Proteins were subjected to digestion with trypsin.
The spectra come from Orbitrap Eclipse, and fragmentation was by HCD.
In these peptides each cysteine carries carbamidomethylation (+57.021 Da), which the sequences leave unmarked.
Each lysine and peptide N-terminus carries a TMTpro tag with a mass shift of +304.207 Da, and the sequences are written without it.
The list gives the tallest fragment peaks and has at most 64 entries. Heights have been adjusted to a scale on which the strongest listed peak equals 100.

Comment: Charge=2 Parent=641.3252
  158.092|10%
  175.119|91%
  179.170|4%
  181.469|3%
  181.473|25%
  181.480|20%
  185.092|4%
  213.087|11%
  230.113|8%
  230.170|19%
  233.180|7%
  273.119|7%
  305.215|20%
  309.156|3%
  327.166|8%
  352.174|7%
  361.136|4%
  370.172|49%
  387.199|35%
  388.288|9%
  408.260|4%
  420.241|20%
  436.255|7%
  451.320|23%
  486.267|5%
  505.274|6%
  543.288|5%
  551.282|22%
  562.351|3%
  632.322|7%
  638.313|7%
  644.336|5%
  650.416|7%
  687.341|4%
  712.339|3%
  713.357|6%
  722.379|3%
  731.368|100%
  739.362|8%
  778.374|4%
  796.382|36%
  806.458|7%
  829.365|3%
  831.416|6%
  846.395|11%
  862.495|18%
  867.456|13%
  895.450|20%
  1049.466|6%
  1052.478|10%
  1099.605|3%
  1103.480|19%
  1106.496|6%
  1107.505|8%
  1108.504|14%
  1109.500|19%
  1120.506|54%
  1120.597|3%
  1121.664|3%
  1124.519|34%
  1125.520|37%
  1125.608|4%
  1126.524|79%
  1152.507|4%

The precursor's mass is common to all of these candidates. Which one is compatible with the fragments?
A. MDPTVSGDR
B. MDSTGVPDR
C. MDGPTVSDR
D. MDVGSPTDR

Result: B, MDSTGVPDR.

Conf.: secure, 99%
Fragment annotation:
y1-NH3+: 158.092
y1+: 175.119
PD-CO internal: 185.092
PD internal: 213.087
y2-NH3+: 273.119
cleaved tag: 305.215
DSTG internal: 361.136
y3-NH3+: 370.172
y3+: 387.199
a1+: 408.260
b1+: 436.255
y4+: 486.267
y5+: 543.288
b2+: 551.282
parent-H2O++: 632.322
b3+: 638.313
y6+: 644.336
y7-H2O+: 713.357
y7+: 731.368
b4+: 739.362
b5-H2O+: 778.374
b5+: 796.382
y8-NH3+: 829.365
y8+: 846.395
a6+: 867.456
b6+: 895.450